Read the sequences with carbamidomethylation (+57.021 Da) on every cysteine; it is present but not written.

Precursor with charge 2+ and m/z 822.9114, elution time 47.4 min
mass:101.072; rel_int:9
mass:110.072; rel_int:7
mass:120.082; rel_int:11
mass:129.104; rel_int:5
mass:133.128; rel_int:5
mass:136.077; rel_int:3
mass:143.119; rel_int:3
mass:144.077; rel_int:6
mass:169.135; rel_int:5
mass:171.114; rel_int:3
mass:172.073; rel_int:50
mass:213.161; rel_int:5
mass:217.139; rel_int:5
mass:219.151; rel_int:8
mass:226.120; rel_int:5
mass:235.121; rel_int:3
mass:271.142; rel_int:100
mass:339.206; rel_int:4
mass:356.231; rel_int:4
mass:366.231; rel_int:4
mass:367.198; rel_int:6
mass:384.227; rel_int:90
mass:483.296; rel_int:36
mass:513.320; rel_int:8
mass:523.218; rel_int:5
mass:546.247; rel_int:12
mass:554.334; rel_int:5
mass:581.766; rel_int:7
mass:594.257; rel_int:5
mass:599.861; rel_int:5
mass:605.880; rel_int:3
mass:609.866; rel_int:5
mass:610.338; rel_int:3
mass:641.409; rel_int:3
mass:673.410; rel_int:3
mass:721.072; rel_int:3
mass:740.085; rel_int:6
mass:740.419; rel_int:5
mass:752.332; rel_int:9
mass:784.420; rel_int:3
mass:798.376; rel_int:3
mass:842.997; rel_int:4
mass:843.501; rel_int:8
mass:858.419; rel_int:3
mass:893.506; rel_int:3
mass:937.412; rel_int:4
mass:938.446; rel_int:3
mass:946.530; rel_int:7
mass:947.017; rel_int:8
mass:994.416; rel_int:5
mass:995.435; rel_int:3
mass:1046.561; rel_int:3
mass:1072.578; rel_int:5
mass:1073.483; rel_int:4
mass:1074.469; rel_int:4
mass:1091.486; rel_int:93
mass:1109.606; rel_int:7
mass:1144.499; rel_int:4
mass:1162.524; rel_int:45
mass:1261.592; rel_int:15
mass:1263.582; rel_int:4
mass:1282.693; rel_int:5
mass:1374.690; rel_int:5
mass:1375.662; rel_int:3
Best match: [Carbamyl]-QVLVAPGNAGTACSEK (99%)
Precursor error: +8.8 ppm
Matched intensity: 75%
Protein: Trifunctional purine biosynthetic protein adenosine-3 (GART, P22102)
Protein positions: 29-44
Stretches of unproven order: P6-G7, N8-A9, G10-T11, C13-K16
Annotation:
mass:101.072; rel_int:9; annotation:Q immonium
mass:110.072; rel_int:7; annotation:?
mass:120.082; rel_int:11; annotation:?
mass:129.104; rel_int:5; annotation:y1-H2O
mass:133.128; rel_int:5; annotation:?
mass:136.077; rel_int:3; annotation:?
mass:143.119; rel_int:3; annotation:int VA-CO
mass:144.077; rel_int:6; annotation:a1
mass:169.135; rel_int:5; annotation:?
mass:171.114; rel_int:3; annotation:int VA
mass:172.073; rel_int:50; annotation:b1
mass:213.161; rel_int:5; annotation:int VL
mass:217.139; rel_int:5; annotation:?
mass:219.151; rel_int:8; annotation:?
mass:226.120; rel_int:5; annotation:int APG
mass:235.121; rel_int:3; annotation:?
mass:271.142; rel_int:100; annotation:b2
mass:339.206; rel_int:4; annotation:?
mass:356.231; rel_int:4; annotation:a3
mass:366.231; rel_int:4; annotation:?
mass:367.198; rel_int:6; annotation:b3-NH3
mass:384.227; rel_int:90; annotation:b3
mass:483.296; rel_int:36; annotation:b4
mass:513.320; rel_int:8; annotation:?
mass:523.218; rel_int:5; annotation:y4
mass:546.247; rel_int:12; annotation:y11++
mass:554.334; rel_int:5; annotation:b5
mass:581.766; rel_int:7; annotation:y12++
mass:594.257; rel_int:5; annotation:y5
mass:599.861; rel_int:5; annotation:?
mass:605.880; rel_int:3; annotation:?
mass:609.866; rel_int:5; annotation:?
mass:610.338; rel_int:3; annotation:?
mass:641.409; rel_int:3; annotation:?
mass:673.410; rel_int:3; annotation:?
mass:721.072; rel_int:3; annotation:?
mass:740.085; rel_int:6; annotation:?
mass:740.419; rel_int:5; annotation:?
mass:752.332; rel_int:9; annotation:y7
mass:784.420; rel_int:3; annotation:?
mass:798.376; rel_int:3; annotation:?
mass:842.997; rel_int:4; annotation:?
mass:843.501; rel_int:8; annotation:?
mass:858.419; rel_int:3; annotation:?
mass:893.506; rel_int:3; annotation:?
mass:937.412; rel_int:4; annotation:y9
mass:938.446; rel_int:3; annotation:?
mass:946.530; rel_int:7; annotation:?
mass:947.017; rel_int:8; annotation:?
mass:994.416; rel_int:5; annotation:?
mass:995.435; rel_int:3; annotation:?
mass:1046.561; rel_int:3; annotation:?
mass:1072.578; rel_int:5; annotation:?
mass:1073.483; rel_int:4; annotation:y11-H2O
mass:1074.469; rel_int:4; annotation:y11-NH3
mass:1091.486; rel_int:93; annotation:y11
mass:1109.606; rel_int:7; annotation:?
mass:1144.499; rel_int:4; annotation:?
mass:1162.524; rel_int:45; annotation:y12
mass:1261.592; rel_int:15; annotation:y13
mass:1263.582; rel_int:4; annotation:?
mass:1282.693; rel_int:5; annotation:?
mass:1374.690; rel_int:5; annotation:y14
mass:1375.662; rel_int:3; annotation:?

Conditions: Organism of origin: Homo sapiens. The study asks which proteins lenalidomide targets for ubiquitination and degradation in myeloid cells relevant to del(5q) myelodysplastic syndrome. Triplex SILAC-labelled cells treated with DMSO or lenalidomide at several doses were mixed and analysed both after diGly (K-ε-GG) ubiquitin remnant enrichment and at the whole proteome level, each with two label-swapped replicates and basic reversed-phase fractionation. Recorded for this sample: extract: whole proteome; method: triplex SILAC (light/medium/heavy), basic reversed-phase fractionation, Q Exactive; silac mix: light DMSO, medium lenalidomide 1 uM, heavy lenalidomide 10 uM; fraction: 18. The peptides come from proteins digested with trypsin. Dissociation method: HCD.